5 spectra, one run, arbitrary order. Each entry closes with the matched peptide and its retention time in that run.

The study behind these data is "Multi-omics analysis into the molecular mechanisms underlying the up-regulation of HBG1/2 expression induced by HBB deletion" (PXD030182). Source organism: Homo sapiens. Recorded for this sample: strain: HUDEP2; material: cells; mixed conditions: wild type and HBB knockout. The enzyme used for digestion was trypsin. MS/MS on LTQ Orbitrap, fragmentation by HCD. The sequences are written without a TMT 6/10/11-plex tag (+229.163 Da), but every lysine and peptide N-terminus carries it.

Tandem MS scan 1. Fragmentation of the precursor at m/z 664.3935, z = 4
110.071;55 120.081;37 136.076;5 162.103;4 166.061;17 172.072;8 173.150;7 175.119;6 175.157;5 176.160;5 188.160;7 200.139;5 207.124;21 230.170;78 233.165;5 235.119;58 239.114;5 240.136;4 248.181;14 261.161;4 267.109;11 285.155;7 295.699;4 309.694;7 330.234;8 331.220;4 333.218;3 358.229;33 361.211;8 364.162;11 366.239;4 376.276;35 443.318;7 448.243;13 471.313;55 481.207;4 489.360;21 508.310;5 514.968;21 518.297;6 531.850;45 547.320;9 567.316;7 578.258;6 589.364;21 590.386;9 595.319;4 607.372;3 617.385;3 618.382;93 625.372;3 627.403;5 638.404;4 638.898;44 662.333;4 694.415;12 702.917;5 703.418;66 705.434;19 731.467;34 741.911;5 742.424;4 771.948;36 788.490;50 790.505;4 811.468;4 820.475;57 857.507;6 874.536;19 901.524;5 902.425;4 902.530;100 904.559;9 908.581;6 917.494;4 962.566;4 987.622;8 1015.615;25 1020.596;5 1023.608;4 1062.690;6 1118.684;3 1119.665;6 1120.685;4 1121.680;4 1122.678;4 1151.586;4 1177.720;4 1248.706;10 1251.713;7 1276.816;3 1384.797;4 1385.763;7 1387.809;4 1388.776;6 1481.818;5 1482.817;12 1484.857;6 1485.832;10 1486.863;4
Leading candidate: QLFIGNLPHEVDKSELK [0.99]
Annotated peaks: 110.071 immonium H, 120.081 immonium F, 172.072 int GN, 207.124 int PH-28, 230.170 whole tag, 233.165 int LF-28, 235.119 int PH, 239.114 int HE-28, 261.161 int LF, 267.109 int HE, 285.155 int IGN, 330.234 a1, 358.229 b1, 364.162 int PHE, 376.276 y1, 443.318 a2, 471.313 b2, 481.207 int HEVD, 489.360 y2, 514.968 y9(3+), 531.850 y5(2+), 547.320 y10(3+), 578.258 int PHEVD, 589.364 y6(2+), 590.386 a3, 618.382 b3, 625.372 b9(2+), 638.898 y7(2+), 694.415 y8-18(2+), 703.418 y8(2+), 705.434 y4, 731.467 b4, 771.948 y9(2+), 788.490 b5, 811.468 y10-18(2+), 820.475 y10(2+), 874.536 a6, 902.530 b6, 987.622 a7, 1015.615 b7, 1062.690 y5, 1177.720 y6, 1387.809 y8-18
Eluted at 94.4 min

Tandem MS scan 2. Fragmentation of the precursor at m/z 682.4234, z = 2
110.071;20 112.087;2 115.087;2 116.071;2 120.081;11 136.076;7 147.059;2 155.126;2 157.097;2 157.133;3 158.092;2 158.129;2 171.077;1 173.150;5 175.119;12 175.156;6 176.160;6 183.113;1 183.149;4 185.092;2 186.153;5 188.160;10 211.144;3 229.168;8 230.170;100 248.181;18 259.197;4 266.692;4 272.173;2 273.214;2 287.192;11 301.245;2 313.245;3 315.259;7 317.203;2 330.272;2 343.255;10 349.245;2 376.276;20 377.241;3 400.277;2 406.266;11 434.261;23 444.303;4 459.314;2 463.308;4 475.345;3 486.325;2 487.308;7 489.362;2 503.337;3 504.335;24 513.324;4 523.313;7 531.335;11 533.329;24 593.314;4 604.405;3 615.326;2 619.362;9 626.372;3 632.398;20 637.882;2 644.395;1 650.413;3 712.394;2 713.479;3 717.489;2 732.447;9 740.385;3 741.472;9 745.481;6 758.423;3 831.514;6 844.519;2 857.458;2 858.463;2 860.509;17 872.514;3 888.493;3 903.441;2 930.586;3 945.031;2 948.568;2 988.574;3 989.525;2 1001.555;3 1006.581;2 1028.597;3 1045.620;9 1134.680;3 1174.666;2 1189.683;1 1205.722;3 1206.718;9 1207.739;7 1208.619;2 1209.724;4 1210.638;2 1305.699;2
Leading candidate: GFVVIN[Deamidated]QK [0.99]
Annotated peaks: 120.081 immonium F, 230.170 whole tag, 259.197 a1, 287.192 b1, 376.276 y1, 406.266 a2, 434.261 b2, 486.325 y2-18, 487.308 y2-17, 504.335 y2, 533.329 b3, 604.405 a4, 619.362 y3, 632.398 b4, 717.489 a5, 732.447 y4, 745.481 b5, 831.514 y5, 860.509 b6, 930.586 y6, 988.574 b7
Eluted at 80.4 min

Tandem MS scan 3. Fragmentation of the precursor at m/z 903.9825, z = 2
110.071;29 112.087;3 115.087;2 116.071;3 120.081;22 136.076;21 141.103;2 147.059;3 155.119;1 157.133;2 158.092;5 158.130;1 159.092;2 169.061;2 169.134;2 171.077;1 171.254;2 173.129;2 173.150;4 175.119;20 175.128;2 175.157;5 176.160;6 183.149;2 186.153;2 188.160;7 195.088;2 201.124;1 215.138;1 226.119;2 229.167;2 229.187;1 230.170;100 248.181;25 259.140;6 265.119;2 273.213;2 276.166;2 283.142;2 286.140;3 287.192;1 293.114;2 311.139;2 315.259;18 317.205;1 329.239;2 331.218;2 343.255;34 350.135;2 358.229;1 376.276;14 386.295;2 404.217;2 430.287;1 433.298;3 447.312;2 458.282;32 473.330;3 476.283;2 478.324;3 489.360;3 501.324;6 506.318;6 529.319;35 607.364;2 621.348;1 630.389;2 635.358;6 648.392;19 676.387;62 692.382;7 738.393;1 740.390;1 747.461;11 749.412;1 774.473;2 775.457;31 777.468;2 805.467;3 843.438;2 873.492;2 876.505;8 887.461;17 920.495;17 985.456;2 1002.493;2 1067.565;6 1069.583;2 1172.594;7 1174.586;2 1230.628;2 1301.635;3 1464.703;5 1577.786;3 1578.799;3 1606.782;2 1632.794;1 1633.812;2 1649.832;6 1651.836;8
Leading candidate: LYEGIDFYTSITR [0.99]
Annotated peaks: 112.087 immonium R-17, 120.081 immonium F, 136.076 immonium Y, 158.092 y1-17, 175.119 y1, 230.170 whole tag, 259.140 y2-17, 276.166 y2, 286.140 int GID, 315.259 a1, 343.255 b1, 350.135 int YEG, 476.283 y4, 478.324 a2, 506.318 b2, 607.364 a3, 635.358 b3, 692.382 b4, 740.390 y6, 777.468 a5, 805.467 b5, 887.461 y7, 920.495 b6, 985.456 y8-17, 1002.493 y8, 1067.565 b7, 1172.594 y10, 1230.628 b8, 1301.635 y11, 1464.703 y12
Eluted at 108.8 min

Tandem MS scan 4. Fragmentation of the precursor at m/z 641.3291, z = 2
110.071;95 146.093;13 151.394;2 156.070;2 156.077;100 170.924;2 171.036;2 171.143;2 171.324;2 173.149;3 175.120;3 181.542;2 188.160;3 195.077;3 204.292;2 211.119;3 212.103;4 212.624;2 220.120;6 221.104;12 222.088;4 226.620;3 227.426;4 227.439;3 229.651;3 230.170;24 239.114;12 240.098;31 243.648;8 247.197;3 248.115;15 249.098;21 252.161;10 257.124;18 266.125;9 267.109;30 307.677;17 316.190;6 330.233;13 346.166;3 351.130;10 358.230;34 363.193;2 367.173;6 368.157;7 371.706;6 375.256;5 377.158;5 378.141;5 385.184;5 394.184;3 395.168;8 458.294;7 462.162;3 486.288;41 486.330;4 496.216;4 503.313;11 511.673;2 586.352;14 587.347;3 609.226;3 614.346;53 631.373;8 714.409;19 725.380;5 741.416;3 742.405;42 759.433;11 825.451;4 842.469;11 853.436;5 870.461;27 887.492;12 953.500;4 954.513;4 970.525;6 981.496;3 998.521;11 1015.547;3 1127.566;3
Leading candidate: QQQQQQQH [0.99]
Annotated peaks: 110.071 immonium H, 156.077 y1, 230.170 whole tag, 257.124 int QQ, 266.125 y2-18, 267.109 y2-17, 330.233 a1, 358.230 b1, 385.184 int QQQ, 394.184 y3-18, 395.168 y3-17, 458.294 a2, 486.288 b2, 586.352 a3, 614.346 b3, 714.409 a4, 725.380 b4-17, 742.405 b4, 842.469 a5, 853.436 b5-17, 870.461 b5, 970.525 a6, 981.496 b6-17, 998.521 b6
Eluted at 10.4 min

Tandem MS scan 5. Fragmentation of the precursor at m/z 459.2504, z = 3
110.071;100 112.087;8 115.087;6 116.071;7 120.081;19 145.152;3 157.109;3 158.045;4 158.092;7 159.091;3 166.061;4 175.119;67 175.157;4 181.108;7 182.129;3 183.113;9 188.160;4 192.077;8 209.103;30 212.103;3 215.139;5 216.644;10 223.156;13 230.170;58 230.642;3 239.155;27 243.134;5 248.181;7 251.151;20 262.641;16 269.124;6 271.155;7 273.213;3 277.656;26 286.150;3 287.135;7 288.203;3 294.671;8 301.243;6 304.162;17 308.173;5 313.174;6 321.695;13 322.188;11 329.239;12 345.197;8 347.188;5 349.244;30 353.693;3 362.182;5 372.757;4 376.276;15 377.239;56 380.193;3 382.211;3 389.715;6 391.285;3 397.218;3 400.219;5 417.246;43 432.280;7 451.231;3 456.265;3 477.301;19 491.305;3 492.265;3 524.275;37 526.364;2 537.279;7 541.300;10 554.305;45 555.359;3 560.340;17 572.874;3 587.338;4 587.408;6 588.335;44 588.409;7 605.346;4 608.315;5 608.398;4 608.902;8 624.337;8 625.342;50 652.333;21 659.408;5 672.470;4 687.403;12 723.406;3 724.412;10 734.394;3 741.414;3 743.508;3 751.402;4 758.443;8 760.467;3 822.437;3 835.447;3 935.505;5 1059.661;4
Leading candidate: FM[Oxidation]QVAHLER [0.99]
Annotated peaks: 110.071 immonium H, 112.087 immonium R-17, 120.081 immonium F, 157.109 y1-18, 158.092 y1-17, 175.119 y1, 181.108 int AH-28, 209.103 int AH, 215.139 int LE-28, 223.156 int HL-28, 230.170 whole tag, 243.134 int LE, 251.151 int HL, 277.656 y4(2+), 286.150 y2-18, 287.135 y2-17, 304.162 y2, 308.173 int VAH, 313.174 y5(2+), 322.188 int AHL, 349.244 a1, 362.182 int HLE-18, 377.239 b1, 380.193 int HLE, 400.219 y3-17, 417.246 y3, 451.231 int AHLE, 524.275 b2, 537.279 y4-17, 554.305 y4, 588.335 b3-64, 608.315 y5-17, 624.337 a3, 625.342 y5, 652.333 b3, 687.403 b4-64, 723.406 a4, 724.412 y6, 751.402 b4, 758.443 b5-64, 822.437 b5, 835.447 y7-17, 935.505 y8-64
Eluted at 54.2 min